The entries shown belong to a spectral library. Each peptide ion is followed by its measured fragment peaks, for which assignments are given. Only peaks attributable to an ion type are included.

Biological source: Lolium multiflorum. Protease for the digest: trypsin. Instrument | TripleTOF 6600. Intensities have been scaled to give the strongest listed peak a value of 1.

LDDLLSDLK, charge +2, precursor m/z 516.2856
129.098[0.04] y1-18
201.125[0.04] a2
229.119[0.04] b2
344.140[0.28] b3
457.217[0.04] b4
688.421[0.04] y6
803.468[0.52] y7
918.459[1.00] y8
Posterior probability: 0.98